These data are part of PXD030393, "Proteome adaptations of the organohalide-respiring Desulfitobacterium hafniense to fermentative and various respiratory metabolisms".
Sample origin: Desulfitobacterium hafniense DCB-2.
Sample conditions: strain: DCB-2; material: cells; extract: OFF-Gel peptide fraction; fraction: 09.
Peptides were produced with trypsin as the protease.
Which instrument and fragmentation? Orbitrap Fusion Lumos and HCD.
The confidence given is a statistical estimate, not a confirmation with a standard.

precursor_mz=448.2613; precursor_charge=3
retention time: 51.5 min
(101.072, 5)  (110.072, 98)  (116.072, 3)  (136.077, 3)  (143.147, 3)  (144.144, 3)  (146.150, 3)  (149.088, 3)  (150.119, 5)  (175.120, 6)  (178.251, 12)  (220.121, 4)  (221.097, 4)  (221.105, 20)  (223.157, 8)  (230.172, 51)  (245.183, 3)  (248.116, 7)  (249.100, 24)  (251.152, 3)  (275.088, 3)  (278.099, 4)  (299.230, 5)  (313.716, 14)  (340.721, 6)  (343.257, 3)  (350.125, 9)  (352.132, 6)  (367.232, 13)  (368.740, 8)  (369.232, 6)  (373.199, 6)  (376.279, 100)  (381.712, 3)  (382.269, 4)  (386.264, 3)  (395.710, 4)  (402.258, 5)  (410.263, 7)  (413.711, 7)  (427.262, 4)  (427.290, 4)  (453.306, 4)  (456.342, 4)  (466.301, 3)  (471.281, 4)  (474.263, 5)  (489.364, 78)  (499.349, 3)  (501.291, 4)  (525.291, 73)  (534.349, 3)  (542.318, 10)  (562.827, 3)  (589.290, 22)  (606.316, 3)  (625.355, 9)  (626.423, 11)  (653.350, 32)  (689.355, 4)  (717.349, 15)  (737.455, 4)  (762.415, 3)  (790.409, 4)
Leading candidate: [+229.1629]-PM[+15.9949]DQHIK[+229.1629], leaning, 80%; [+229.1629]-P[+15.9949]MDQHIK[+229.1629], doubtful, 15%
Protein: UDP-N-acetylglucosamine 1-carboxyvinyltransferase (murA, B8FT54); Species: Desulfitobacterium hafniense; Observed mass: 1341.762 Da
Assignments, taking the likeliest candidate:
imm(Q): 101.072
imm(H): 110.072
internal HI-CO: 223.157
cleaved tag: 230.172
y2^2+: 245.183
internal HI: 251.152
a1: 299.230
y3^2+: 313.716
y4-NH3^2+: 369.232
y1: 376.279
b2-CH4SO: 410.263
b2: 474.263
y2: 489.364
b3-CH4SO: 525.291
b3: 589.290
y3: 626.423
b4-CH4SO: 653.350
a4: 689.355
b4: 717.349
y4-NH3: 737.455
b5-CH4SO: 790.409